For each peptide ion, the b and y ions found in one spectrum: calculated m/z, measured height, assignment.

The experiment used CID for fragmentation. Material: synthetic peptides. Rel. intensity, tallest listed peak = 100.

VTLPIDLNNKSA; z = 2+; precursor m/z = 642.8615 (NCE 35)
201.123 2 b2
305.182 2 y3
314.207 2 b3
411.260 2 b4
419.225 2 y4
437.735 2 y8^2
486.261 44 y9^2
524.344 6 b5
533.268 11 y5
542.803 66 y10^2
554.822 9 b10^2
593.327 4 y11^2
598.338 15 b11^2
646.352 1 y6
752.455 4 b7
761.379 16 y7
866.498 2 b8
874.463 5 y8
971.516 100 y9
980.541 3 b9
1084.600 12 y10
1108.636 7 b10

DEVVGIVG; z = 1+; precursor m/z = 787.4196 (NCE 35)
344.145 3 b3
443.214 5 b4
444.282 4 y5
500.235 6 b5
543.350 1 y6
613.319 76 b6
712.388 100 b7

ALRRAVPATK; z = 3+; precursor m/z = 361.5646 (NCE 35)
147.113 9 y1
208.629 2 y4^2
248.160 3 y2
249.169 6 b4^2
284.688 2 b5^2
319.198 1 y3
334.222 6 b6^2
341.230 5 b3
382.748 2 b7^2
416.250 8 y4
418.267 41 b8^2
449.783 2 y8^2
468.791 100 b9^2
497.331 1 b4
586.356 1 y6

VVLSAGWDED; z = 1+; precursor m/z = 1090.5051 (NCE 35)
378.114 4 y3
470.297 10 b5
527.319 13 b6
564.194 9 y4
621.215 16 y5
692.252 62 y6
713.398 58 b7
779.284 94 y7
828.425 76 b8
892.368 99 y8
957.468 100 b9
991.437 2 y9

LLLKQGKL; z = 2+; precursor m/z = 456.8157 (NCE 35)
227.175 47 b2
260.197 3 y2
287.190 1 y5^2
317.218 5 y3
340.259 6 b3
343.732 29 y6^2
391.268 30 b7^2
400.274 90 y7^2
445.277 11 y4
573.372 31 y5
596.413 4 b5
653.434 4 b6
686.456 100 y6
781.529 7 b7
799.540 9 y7

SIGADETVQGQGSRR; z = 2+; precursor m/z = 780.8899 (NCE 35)
258.145 1 b3
329.182 1 b4
331.220 1 y2
444.209 3 b5
475.274 2 y4
494.768 35 y9^2
559.289 100 y10^2
573.251 2 b6
603.332 2 y5
616.803 7 y11^2
652.321 5 y12^2
660.354 5 y6
680.832 13 y13^2
737.374 9 y14^2
773.368 5 b8
788.412 1 y7
887.481 2 y8
988.528 2 y9
1386.661 8 b14

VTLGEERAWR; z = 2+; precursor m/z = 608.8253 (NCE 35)
175.119 16 y1
201.123 16 b2
314.207 3 b3
359.193 100 y5^2
361.198 16 y2
371.229 5 b4
423.714 13 y6^2
428.730 13 b8^2
432.235 50 y3
452.225 16 y7^2
500.271 53 b5
508.767 58 y8^2
521.769 3 b9^2
559.291 39 y9^2
588.336 71 y4
629.314 11 b6
717.379 29 y5
785.415 26 b7
856.452 24 b8
903.443 8 y7
1016.527 5 y8
1042.532 97 b9

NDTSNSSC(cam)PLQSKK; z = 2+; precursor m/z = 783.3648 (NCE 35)
230.077 7 b2
362.240 5 y3
418.157 5 b4
490.298 4 y4
574.790 4 y10^2
603.382 3 y5
618.306 11 y11^2
619.232 4 b6
668.830 100 y12^2
700.435 60 y6
706.264 11 b7
710.312 1 b13^2
726.343 27 y13^2
860.466 11 y7
866.294 11 b8
947.498 16 y8
1034.530 27 y9
1148.573 11 y10
1204.490 4 b11
1235.605 12 y11
1291.522 1 b12
1336.653 1 y12
1419.617 5 b13

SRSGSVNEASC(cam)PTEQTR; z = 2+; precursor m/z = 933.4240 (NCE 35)
331.172 2 b3
388.194 3 b4
404.225 28 y3
444.712 2 b9^2
475.226 3 b5
488.228 2 b10^2
533.268 5 y4
568.243 1 b11^2
574.294 7 b6
616.770 4 b12^2
634.315 9 y5
646.780 1 y11^2
688.337 19 b7
696.315 5 y12^2
731.368 81 y6
768.341 3 y14^2
817.380 85 b8
888.417 61 b9
889.908 30 y16^2
891.399 37 y7
975.449 26 b10
978.431 52 y8
1049.468 100 y9
1135.480 56 b11
1178.511 27 y10
1232.532 2 b12
1292.554 46 y11
1333.580 11 b13
1391.622 17 y12
1462.623 64 b14
1478.654 8 y13
1535.675 17 y14
1590.681 8 b15
1622.708 39 y15
1691.729 15 b16

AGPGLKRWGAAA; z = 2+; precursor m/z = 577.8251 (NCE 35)
283.140 3 b4
316.169 4 y6^2
396.224 8 b5
433.753 18 b8^2
436.759 2 y8^2
462.264 5 b9^2
465.269 3 y9^2
475.230 4 y5
497.783 18 b10^2
513.796 100 y10^2
524.319 10 b6
533.301 16 b11^2
542.307 38 y11^2
631.331 16 y6
680.420 7 b7
759.426 25 y7
866.500 3 b8
872.510 6 y8
923.521 1 b9
929.532 8 y9
994.558 2 b10
1026.584 1 y10

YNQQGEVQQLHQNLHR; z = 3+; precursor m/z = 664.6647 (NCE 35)
278.114 15 b2
312.178 2 y2
402.715 4 y6^2
406.172 10 b3
425.262 1 y3
459.257 3 y7^2
523.286 5 y8^2
534.231 13 b4
539.305 3 y4
587.315 14 y9^2
591.252 2 b5
636.850 25 y10^2
701.371 11 y11^2
720.295 5 b6
729.882 98 y12^2
793.911 88 y13^2
804.422 4 y6
819.363 2 b7
840.908 13 b14^2
857.940 100 y14^2
909.438 5 b15^2
914.962 18 y15^2
917.506 1 y7
947.422 1 b8

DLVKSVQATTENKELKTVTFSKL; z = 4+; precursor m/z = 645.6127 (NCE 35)
228.644 4 b4^2
229.118 22 b2
260.197 7 y2
272.160 3 b5^2
298.176 1 y5^2
328.187 12 b3
347.229 8 y3
385.724 10 b7^2
389.232 30 y10^3
398.234 5 y7^2
421.243 5 b8^2
431.931 3 y11^3
456.282 7 b4
462.282 10 y8^2
469.945 5 y12^3
471.766 11 b9^2
494.297 14 y4
512.959 16 y13^3
515.270 21 b14^3
518.824 41 y9^2
522.290 4 b10^2
543.314 11 b5
546.642 11 y14^3
552.965 10 b15^3
580.324 34 y15^3
583.345 19 y10^2
586.812 5 b11^2
595.345 62 y5
604.003 29 y16^3
629.346 16 b17^3
662.369 7 b18^3
679.712 10 y18^3
694.413 27 y6
696.051 21 b19^3
704.414 23 y12^2
707.880 5 b13^2
708.723 26 y19^3
745.074 12 b20^3
751.421 95 y20^3
768.935 37 y13^2
770.441 32 b7
772.402 96 b14^2
774.085 30 b21^3
784.444 100 y21^3
795.461 51 y7
816.783 36 b22^3
819.459 70 y14^2
828.944 25 b15^2
841.478 56 b8
869.983 29 y15^2
892.991 97 b16^2
905.501 66 y16^2
923.556 8 y8
942.525 8 b9
943.515 8 b17^2
969.531 7 y17^2
993.049 3 b18^2
1019.065 3 y18^2
1036.640 4 y9
1043.573 8 b10
1062.581 11 y19^2
1117.107 4 b20^2
1160.623 4 b21^2
1165.683 3 y10
1172.616 3 b11

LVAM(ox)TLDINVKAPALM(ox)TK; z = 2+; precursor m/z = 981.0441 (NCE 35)
645.364 9 b6
658.866 18 y12^2
676.370 100 y6
715.408 9 y13^2
747.407 73 y7
760.391 36 b7
765.932 9 y14^2
839.449 27 y15^2
857.468 9 b16^2
873.475 27 b8
874.968 55 y16^2
875.502 73 y8
907.991 27 b17^2
924.502 9 y17^2
1086.586 55 b10
1088.613 64 y10
1201.697 91 y11
1214.681 18 b11
1285.718 91 b12
1316.724 73 y12
1429.808 18 y13
1453.808 9 b14
1530.856 18 y14
1566.892 18 b15